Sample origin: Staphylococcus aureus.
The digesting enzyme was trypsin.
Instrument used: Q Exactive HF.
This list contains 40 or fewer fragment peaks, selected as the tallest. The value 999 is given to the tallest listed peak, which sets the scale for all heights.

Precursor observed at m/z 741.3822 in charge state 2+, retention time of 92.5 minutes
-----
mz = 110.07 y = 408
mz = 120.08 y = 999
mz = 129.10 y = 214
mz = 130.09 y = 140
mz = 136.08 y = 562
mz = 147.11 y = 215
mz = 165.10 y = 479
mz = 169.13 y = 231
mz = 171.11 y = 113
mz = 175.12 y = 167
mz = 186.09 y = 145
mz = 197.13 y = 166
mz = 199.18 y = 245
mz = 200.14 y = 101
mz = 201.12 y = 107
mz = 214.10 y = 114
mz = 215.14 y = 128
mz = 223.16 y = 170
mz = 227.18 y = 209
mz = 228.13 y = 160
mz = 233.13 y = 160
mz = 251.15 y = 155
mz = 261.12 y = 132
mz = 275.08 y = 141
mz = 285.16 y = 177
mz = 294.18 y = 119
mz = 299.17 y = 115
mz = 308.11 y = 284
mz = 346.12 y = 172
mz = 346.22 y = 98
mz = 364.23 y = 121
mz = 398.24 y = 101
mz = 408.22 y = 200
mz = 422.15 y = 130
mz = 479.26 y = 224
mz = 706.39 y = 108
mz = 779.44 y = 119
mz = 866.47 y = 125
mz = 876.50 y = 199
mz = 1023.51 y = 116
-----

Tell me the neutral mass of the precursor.
It comes to 1480.750 Da, via (m/z − 1.00728) × 2.

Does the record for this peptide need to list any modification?
Yes. Present: carbamidomethylation on C2.

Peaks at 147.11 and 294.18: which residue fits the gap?
Between the peaks lies a gap of 147.07, matching phenylalanine (F), for which the residue mass is 147.07.

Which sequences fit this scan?
FC(cam)NALGINIANFK (prob. 0.99)

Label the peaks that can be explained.
120.08 F immonium | 308.11 b2 | 479.26 y4 | 147.11 y1 | 129.10 y1-H2O | 408.22 y3 | 876.50 y8 | 285.16 int. GIN | 346.12 int. C(cam)NA | 130.09 y1-NH3 | 422.15 b3 | 294.18 y2 | 299.17 int. NAL | 706.39 y6 | 398.24 int. LGIN

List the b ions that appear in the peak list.
b2 and b3.

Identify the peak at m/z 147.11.
m/z 147.11 represents y1, namely the last residue (K), charge 1+.

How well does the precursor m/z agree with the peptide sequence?
Error +0.1 ppm vs. calculated m/z 741.3821.

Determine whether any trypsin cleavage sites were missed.
No missed cleavages.